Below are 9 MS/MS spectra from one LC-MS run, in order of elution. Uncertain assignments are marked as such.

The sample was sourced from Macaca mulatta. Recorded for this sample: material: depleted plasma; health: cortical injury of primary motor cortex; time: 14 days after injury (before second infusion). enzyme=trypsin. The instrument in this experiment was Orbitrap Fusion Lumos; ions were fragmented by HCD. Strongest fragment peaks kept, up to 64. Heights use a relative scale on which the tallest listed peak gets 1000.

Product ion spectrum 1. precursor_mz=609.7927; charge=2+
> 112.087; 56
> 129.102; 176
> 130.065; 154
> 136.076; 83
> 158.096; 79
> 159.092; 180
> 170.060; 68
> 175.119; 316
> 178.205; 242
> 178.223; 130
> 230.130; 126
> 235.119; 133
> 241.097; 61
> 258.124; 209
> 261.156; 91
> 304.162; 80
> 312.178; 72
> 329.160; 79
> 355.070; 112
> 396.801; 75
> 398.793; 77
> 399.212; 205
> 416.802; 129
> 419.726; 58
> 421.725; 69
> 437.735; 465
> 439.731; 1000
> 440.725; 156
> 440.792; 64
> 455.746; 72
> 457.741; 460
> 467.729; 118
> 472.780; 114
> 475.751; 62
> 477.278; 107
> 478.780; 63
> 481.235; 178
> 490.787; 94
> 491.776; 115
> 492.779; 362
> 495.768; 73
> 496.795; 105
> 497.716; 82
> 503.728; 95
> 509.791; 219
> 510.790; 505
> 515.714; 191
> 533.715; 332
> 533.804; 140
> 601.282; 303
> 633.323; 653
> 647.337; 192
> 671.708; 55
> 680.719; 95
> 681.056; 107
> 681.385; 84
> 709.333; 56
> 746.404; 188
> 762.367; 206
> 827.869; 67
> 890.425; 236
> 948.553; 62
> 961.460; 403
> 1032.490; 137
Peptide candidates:
1. WAAQEPHSHR	confident
Mods: none
Calculated mass: 1217.5690 Da
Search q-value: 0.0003
Source protein: Plasminogen (PLG, P12545)
Protein's organism: Macaca mulatta
Observed mass: 1217.571 Da
Assigned peaks: 175.119 (y(1)) | 312.178 (y(2)) | 399.212 (y(3)) | 633.323 (y(5)) | 762.367 (y(6)) | 890.425 (y(7)) | 961.460 (y(8)) | 481.235 (y(8)++) | 1032.490 (y(9)) | 258.124 (b(2)) | 329.160 (b(3)) | 230.130 (a(2)) | 601.282 (precursor-NH3++) | 112.087 (imm(R-NH3)) | 159.092 (imm(W))

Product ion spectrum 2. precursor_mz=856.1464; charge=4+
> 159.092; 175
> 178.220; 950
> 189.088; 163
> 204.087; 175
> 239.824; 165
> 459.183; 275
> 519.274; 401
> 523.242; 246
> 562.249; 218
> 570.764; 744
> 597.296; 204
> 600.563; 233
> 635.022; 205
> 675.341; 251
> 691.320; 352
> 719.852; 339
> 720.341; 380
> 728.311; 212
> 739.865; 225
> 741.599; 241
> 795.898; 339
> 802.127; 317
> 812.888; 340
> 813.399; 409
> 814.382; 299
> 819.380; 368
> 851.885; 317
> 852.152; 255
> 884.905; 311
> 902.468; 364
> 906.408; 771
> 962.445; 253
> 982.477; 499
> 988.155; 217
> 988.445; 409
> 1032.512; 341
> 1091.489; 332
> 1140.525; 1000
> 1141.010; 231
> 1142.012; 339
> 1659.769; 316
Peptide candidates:
1. TDNQPLHSSPGGASFYHWGAAVPHSQGDALC[Carbamidomethyl]R isolated at M+1	fairly confident
Mods: carbamidomethylation on C31
Calculated mass: 3419.5490 Da
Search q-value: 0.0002
Observed mass: 3420.556 Da (M+1 peak)
Assigned peaks: 519.274 (y(4)) | 691.320 (y(6)) | 819.380 (y(7)) | 906.408 (y(8)) | 1140.525 (y(10)) | 570.764 (y(10)++) | 719.852 (y(14)++) | 812.888 (y(15)++) | 720.341 (y(19)+++) | 814.382 (y(23)+++) | 459.183 (b(4)) | 1659.769 (b(16)) | 1091.489 (b(21)++) | 1141.010 (b(22)++) | 562.249 (y(10)-NH3++) | 962.445 (b(9)-H2O) | 189.088 (a(2)) | 159.092 (imm(W))

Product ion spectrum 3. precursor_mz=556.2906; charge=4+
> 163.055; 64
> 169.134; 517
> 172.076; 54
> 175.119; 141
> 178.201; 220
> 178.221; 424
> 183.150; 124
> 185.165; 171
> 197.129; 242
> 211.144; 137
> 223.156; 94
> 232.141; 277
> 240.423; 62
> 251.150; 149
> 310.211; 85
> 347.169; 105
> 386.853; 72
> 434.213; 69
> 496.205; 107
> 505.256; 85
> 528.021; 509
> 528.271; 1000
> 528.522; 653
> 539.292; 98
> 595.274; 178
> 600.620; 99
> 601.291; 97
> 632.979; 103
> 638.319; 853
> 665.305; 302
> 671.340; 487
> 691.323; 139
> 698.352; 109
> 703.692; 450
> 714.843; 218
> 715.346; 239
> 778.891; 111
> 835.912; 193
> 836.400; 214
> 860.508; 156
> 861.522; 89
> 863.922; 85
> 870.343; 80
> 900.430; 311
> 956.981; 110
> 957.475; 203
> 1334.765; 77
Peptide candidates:
1. LPVIENKVC[Carbamidomethyl]NRYEFLN[Deamidated]GR	confident
Mods: carbamidomethylation on C9 and deamidation on N16
Calculated mass: 2221.1314 Da
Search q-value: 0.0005
Source protein: Plasminogen (PLG, A0A5F7ZJ53)
Protein's organism: Macaca mulatta
Observed mass: 2221.133 Da
Assigned peaks: 175.119 (y(1)) | 232.141 (y(2)) | 347.169 (y(3)) | 528.271 (y(8)++) | 665.305 (y(10)++) | 714.843 (y(11)++) | 778.891 (y(12)++) | 835.912 (y(13)++) | 900.430 (y(14)++) | 600.620 (y(14)+++) | 956.981 (y(15)++) | 638.319 (y(15)+++) | 671.340 (y(16)+++) | 703.692 (y(17)+++) | 528.021 (y(17)++++) | 211.144 (b(2)) | 310.211 (b(3)) | 183.150 (a(2)) | 169.134 (internal PV-CO) | 197.129 (internal PV) | 434.213 (internal NRY) | 715.346 (y(11)++ iso1) | 957.475 (y(15)++ iso1)

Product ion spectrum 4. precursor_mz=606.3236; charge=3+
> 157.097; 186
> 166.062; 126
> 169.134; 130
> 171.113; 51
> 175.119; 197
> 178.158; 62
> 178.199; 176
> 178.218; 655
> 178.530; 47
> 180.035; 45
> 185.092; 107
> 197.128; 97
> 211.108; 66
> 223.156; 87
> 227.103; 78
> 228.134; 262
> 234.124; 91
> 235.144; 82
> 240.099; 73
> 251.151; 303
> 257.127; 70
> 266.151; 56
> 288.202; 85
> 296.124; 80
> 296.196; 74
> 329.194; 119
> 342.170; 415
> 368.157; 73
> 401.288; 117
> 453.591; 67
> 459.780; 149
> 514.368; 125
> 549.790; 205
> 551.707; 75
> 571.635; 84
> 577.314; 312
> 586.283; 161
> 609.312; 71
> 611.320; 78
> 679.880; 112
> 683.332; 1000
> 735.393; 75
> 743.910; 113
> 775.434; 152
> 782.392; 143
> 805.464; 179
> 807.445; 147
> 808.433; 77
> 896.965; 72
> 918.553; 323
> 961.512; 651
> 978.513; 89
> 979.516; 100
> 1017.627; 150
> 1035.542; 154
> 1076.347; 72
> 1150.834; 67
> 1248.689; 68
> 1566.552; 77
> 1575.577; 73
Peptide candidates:
1. SPEQQETVLD[Dehydrated]GHLIIR	fairly confident
Mods: dehydration on D10
Calculated mass: 1815.9479 Da
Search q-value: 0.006
Observed mass: 1815.949 Da
Assigned peaks: 175.119 (y(1)) | 288.202 (y(2)) | 401.288 (y(3)) | 514.368 (y(4)) | 805.464 (y(7)) | 918.553 (y(8)) | 459.780 (y(8)++) | 1017.627 (y(9)) | 577.314 (y(15)+++) | 185.092 (b(2)) | 679.880 (y(12)-NH3++) | 743.910 (y(13)-NH3++) | 808.433 (y(14)-NH3++) | 296.124 (b(3)-H2O) | 157.097 (a(2))

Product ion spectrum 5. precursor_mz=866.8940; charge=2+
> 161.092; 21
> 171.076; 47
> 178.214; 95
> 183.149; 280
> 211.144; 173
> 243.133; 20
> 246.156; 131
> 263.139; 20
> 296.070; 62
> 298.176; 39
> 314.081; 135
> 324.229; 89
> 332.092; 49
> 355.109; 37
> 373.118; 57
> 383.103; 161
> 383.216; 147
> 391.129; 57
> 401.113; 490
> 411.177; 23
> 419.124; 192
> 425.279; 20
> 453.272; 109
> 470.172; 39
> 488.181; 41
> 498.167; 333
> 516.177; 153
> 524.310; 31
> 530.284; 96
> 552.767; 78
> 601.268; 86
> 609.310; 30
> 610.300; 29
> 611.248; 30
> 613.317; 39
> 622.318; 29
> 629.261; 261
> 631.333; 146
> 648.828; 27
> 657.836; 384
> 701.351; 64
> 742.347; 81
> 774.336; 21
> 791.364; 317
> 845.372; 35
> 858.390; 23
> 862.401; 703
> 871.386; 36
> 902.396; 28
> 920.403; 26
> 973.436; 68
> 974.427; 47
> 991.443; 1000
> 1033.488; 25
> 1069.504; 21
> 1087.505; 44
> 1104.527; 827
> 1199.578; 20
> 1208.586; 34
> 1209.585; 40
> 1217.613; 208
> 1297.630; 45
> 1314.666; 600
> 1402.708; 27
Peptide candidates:
1. C[Pyro-carbamidomethyl]STSPLLEAC[Carbamidomethyl]TFHRA	leaning
Observed mass: 1731.773 Da
Assigned peaks: 246.156 (y(2)) | 383.216 (y(3)) | 530.284 (y(4)) | 631.333 (y(5)) | 791.364 (y(6)) | 862.401 (y(7)) | 991.443 (y(8)) | 1104.527 (y(9)) | 552.767 (y(9)++) | 1217.613 (y(10)) | 609.310 (y(10)++) | 1314.666 (y(11)) | 657.836 (y(11)++) | 701.351 (y(12)++) | 332.092 (b(3)) | 419.124 (b(4)) | 516.177 (b(5)) | 629.261 (b(6)) | 742.347 (b(7)) | 871.386 (b(8)) | 613.317 (y(5)-H2O) | 774.336 (y(6)-NH3) | 845.372 (y(7)-NH3) | 973.436 (y(8)-H2O) | 1087.505 (y(9)-NH3) | 1297.630 (y(11)-NH3) | 648.828 (y(11)-H2O++) | 314.081 (b(3)-H2O) | 401.113 (b(4)-H2O) | 498.167 (b(5)-H2O) | 611.248 (b(6)-H2O) | 391.129 (a(4)) | 488.181 (a(5)) | 601.268 (a(6)) | 183.149 (internal PL-CO) | 211.144 (internal PL) | 243.133 (internal LE) | 298.176 (internal SPL) | 324.229 (internal PLL) | 453.272 (internal PLLE) | 524.310 (internal PLLEA)

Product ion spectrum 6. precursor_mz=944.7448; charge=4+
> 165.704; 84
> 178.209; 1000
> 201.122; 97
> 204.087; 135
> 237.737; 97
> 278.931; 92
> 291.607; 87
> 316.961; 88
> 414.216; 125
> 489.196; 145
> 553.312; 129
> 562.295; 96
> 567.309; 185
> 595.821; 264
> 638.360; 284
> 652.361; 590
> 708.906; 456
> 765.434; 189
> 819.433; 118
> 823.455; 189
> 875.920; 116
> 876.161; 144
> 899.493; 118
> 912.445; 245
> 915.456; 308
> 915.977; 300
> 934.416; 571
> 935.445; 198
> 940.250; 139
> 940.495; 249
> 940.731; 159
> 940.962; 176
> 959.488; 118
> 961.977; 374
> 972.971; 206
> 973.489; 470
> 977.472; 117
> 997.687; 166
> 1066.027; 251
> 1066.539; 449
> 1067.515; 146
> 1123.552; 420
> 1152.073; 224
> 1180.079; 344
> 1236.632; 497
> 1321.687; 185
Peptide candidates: unknown
Observed mass: 3774.950 Da

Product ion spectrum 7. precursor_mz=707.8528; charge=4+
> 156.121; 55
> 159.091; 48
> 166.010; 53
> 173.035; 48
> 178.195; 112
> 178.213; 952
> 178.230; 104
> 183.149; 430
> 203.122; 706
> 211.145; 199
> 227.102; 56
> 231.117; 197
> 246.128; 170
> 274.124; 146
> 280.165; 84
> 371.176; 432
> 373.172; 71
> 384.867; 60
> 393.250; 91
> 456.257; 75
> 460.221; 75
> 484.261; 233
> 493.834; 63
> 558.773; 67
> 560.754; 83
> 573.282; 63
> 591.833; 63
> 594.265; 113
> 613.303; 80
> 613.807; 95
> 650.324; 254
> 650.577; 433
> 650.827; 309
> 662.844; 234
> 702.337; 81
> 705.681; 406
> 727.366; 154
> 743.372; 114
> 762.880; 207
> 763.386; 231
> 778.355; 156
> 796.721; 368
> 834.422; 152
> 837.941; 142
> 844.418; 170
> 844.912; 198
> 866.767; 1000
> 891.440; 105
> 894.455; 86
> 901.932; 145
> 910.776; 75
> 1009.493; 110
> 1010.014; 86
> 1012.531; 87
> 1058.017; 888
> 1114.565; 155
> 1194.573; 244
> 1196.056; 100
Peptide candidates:
1. VMPIC[Carbamidomethyl]LPSKDYAEVGRVGYVSGW[Dioxidation]GR	leaning
Observed mass: 2827.382 Da
Assigned peaks: 594.265 (y(5)) | 613.303 (y(11)++) | 662.844 (y(12)++) | 727.366 (y(13)++) | 762.880 (y(14)++) | 844.418 (y(15)++) | 901.932 (y(16)++) | 1009.493 (y(18)++) | 1058.017 (y(19)++) | 705.681 (y(19)+++) | 1114.565 (y(20)++) | 743.372 (y(20)+++) | 1194.573 (y(21)++) | 796.721 (y(21)+++) | 834.422 (y(22)+++) | 866.767 (y(23)+++) | 650.324 (y(23)++++) | 231.117 (b(2)) | 203.122 (a(2)) | 183.149 (internal PI-CO) | 211.145 (internal PI) | 246.128 (internal IC[Carbamidomethyl]-CO) | 274.124 (internal IC[Carbamidomethyl]) | 371.176 (internal PIC[Carbamidomethyl]) | 484.261 (internal PIC[Carbamidomethyl]L) | 159.091 (imm(W)) | 613.807 (y(11)++ iso1) | 650.577 (y(23)++++ iso1) | 650.827 (y(23)++++ iso2) | 763.386 (y(14)++ iso1) | 844.912 (y(15)++ iso1)

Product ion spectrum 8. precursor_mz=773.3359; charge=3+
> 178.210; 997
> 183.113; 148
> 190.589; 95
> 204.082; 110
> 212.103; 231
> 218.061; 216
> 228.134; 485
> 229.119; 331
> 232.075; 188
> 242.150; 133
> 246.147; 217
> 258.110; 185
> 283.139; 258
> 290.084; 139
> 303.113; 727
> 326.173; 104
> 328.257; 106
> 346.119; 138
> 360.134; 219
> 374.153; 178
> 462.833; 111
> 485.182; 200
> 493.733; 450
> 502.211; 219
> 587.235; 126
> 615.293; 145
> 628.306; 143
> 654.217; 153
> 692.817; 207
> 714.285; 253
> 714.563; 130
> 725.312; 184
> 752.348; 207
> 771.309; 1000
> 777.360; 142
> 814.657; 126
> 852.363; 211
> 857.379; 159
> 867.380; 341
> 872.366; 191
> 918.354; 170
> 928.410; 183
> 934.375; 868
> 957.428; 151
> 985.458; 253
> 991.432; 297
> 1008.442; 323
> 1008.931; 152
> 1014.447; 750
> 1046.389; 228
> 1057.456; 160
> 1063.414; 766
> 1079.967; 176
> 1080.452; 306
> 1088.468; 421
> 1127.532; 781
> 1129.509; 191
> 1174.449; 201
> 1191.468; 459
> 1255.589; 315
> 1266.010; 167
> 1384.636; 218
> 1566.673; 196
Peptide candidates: unknown
Observed mass: 2316.986 Da

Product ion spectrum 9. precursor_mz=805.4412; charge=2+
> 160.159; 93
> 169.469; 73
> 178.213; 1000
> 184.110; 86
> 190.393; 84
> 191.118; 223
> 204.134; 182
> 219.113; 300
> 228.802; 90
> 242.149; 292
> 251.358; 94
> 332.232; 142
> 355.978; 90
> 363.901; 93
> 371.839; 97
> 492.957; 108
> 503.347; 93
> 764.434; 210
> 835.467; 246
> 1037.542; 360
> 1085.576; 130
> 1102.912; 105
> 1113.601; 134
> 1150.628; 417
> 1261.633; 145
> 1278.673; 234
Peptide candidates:
1. AFIQLW[Oxidation]AFDAVKGK	fairly confident
Mods: oxidation on W6
Calculated mass: 1608.8664 Da
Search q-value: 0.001
Observed mass: 1608.868 Da
Assigned peaks: 204.134 (y(2)) | 332.232 (y(3)) | 764.434 (y(7)) | 835.467 (y(8)) | 1037.542 (y(9)) | 1150.628 (y(10)) | 219.113 (b(2)) | 1261.633 (b(11)-NH3) | 191.118 (a(2)) | 242.149 (internal IQ)